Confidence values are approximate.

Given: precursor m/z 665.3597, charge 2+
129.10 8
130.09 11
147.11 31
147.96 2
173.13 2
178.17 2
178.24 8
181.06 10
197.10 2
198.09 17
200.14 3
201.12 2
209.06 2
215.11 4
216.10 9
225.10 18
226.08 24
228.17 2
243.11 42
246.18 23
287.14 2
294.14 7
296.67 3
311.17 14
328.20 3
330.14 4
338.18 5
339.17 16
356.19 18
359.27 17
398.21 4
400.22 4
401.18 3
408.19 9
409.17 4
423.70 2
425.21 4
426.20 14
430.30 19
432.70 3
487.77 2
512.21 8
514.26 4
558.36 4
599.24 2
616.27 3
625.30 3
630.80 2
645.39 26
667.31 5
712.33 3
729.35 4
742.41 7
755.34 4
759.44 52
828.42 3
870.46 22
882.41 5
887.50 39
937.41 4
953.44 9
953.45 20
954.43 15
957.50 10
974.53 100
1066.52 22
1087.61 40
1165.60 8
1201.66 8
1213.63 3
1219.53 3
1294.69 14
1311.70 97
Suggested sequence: QNLSQNSQALVK [firm]
Mods: none | Formula: C55H96N18O20 | Calculated monoisotopic mass: 1328.7048 Da | Matched intensity: 73% | Bonds covered: 11 of 11
Fragment assignments: 129.10 is y1-H2O, 130.09 is y1-NH3, 147.11 is y1, 173.13 is internal LS-CO, 198.09 is internal SQ-H2O, 201.12 is internal LS, 215.11 is a2, 216.10 is internal SQ, 225.10 is b2-H2O, 226.08 is b2-NH3, 228.17 is y2-H2O, 243.11 is b2, 246.18 is y2, 287.14 is internal SQA, 328.20 is a3, 330.14 is internal SQN, 338.18 is b3-H2O, 339.17 is b3-NH3, 356.19 is b3, 359.27 is y3, 400.22 is internal SQAL, 401.18 is internal NSQA, 425.21 is b4-H2O, 426.20 is b4-NH3, 430.30 is y4, 487.77 is y9 2+, 558.36 is y5, 645.39 is y6, 667.31 is b6-H2O, 742.41 is y7-NH3, 755.34 is b7-NH3, 759.44 is y7, 870.46 is y8-NH3, 882.41 is b8-H2O, 887.50 is y8, 953.44 is b9-H2O, 954.43 is b9-NH3, 957.50 is y9-NH3, 974.53 is y9, 1066.52 is b10-H2O, 1087.61 is y10, 1165.60 is b11-H2O, 1201.66 is y11

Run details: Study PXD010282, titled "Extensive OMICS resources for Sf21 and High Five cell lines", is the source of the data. Species in the dataset: Spodoptera frugiperda and Trichoplusia ni. Sample details: strain: High Five; material: cells; extract: tryptic peptides, high pH reversed-phase prefractionated; method: MaxQuant Andromeda peak list, HCD FTMS. Digested with trypsin. Where isotope peaks gave a fragment's charge, it was converted to its singly charged m/z.